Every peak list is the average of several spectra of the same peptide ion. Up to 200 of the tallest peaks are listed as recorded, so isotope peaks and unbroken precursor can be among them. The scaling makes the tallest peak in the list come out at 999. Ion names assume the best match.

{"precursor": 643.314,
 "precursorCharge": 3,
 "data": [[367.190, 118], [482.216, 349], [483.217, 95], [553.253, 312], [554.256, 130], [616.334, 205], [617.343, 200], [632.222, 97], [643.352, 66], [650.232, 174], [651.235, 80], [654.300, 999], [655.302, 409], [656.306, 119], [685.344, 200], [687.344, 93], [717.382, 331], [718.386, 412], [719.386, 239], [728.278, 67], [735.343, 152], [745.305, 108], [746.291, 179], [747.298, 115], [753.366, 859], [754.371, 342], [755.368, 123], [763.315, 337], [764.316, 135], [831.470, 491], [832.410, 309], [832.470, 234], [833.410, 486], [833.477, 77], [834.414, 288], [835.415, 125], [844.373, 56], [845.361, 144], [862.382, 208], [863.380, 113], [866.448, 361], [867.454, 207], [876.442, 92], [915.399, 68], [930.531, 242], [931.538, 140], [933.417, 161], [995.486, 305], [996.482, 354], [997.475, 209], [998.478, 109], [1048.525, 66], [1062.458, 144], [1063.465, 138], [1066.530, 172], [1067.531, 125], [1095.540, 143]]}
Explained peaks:
  367.19 y3
  482.22 y4
  483.22 y4 13C
  553.25 y5
  554.26 y5 13C
  632.22 b6-H2O
  650.23 b6
  651.24 b6 13C
  654.30 y6
  655.30 y6 13C
  656.31 y6 13C2
  745.31 b7-H2O
  746.29 b7-NH3
  747.30 b7-NH3 13C
  753.37 y7
  754.37 y7 13C
  755.37 y7 13C2
  763.32 b7
  764.32 b7 13C
  833.41 y16²⁺
  844.37 b8-H2O
  845.36 b8-NH3
  862.38 b8
  863.38 b8 13C
  866.45 y8
  867.45 y8 13C
  915.40 b9-H2O
  933.42 b9
  995.49 y9
  996.48 y9 13C
  997.48 y9 13C2
  998.48 y9 13C3
  1062.46 b10
  1063.47 b10 13C
  1066.53 y10
  1067.53 y10 13C
Best candidate: FDGNSELVAELVTAN[Deamidated]GYK - 0.99
Backbone bonds with an ion: 11 of 17
Order not fixed by the main ion series: F1-D2, G3-E6, G16-K18

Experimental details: Sample from Zea mays. The data were collected using CID fragmentation.